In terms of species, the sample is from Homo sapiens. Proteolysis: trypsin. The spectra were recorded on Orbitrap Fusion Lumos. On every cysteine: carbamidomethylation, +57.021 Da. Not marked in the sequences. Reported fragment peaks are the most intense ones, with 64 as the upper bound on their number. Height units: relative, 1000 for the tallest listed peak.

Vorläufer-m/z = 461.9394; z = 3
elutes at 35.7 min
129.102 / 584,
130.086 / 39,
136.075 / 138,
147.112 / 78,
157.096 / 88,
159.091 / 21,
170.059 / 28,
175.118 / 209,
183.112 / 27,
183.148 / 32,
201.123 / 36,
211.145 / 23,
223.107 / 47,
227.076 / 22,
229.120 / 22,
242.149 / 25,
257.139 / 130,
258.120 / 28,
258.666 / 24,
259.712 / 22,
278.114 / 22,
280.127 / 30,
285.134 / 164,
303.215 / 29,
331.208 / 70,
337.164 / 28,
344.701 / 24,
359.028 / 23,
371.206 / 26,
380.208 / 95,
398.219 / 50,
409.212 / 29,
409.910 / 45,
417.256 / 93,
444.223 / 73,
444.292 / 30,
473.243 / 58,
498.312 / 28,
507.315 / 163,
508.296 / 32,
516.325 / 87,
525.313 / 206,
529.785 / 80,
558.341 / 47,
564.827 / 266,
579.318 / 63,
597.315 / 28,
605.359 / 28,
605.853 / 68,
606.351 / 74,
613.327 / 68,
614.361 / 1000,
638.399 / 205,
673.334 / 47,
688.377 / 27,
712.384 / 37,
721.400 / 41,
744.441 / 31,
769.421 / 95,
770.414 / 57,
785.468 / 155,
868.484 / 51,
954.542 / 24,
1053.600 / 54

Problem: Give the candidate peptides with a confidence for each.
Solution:
* GVVDRLEVVNKR (near certain)

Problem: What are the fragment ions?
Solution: {"a2": 129.102, "b2": 157.096, "y1": 175.118, "EV-CO internal": 201.123, "EV internal": 229.120, "y4 2+": 258.666, "y2": 303.215, "VDR internal": 371.206, "y10 3+": 409.910, "y3": 417.256, "y8-H2O 2+": 498.312, "y8 2+": 507.315, "y4": 516.325, "y9 2+": 564.827, "b11 2+": 605.359, "y10-NH3 2+": 605.853, "y10-NH3 2+ isotope": 606.351, "y10 2+": 614.361, "y6": 744.441, "b7": 769.421, "b8": 868.484}